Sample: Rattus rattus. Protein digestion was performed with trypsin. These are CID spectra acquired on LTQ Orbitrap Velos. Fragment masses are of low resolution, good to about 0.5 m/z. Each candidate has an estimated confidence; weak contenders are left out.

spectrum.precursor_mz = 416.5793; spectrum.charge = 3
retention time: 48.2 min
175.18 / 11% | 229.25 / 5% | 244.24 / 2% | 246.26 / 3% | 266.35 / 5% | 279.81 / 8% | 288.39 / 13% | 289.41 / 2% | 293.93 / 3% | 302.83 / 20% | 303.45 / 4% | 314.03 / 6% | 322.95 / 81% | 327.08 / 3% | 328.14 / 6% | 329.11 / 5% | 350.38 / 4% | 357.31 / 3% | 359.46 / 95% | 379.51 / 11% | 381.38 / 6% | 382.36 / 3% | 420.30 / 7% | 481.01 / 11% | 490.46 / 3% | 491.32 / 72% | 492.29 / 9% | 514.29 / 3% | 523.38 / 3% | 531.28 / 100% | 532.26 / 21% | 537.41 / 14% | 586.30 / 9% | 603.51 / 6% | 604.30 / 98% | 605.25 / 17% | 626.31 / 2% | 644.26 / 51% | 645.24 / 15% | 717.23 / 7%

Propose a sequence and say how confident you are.
[iTRAQ8plex]-DALLDQIR (prob. 99%)

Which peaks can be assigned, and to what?
175.18  y1
266.35  y4++
288.39  y2
302.83  b3++
322.95  y5++
359.46  b4++
379.51  y6++
420.30  b1
481.01  b6++
491.32  b2
492.29  b2 iso1
531.28  y4
532.26  y4 iso1
537.41  b7++
586.30  b3-H2O
604.30  b3
605.25  b3 iso1
644.26  y5
645.24  y5 iso1

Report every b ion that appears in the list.
b1, b2, b3, b4, b6 and b7.

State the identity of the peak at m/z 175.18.
The peak at m/z 175.18 comes from y1, that is, the last residue (R), charge 1+.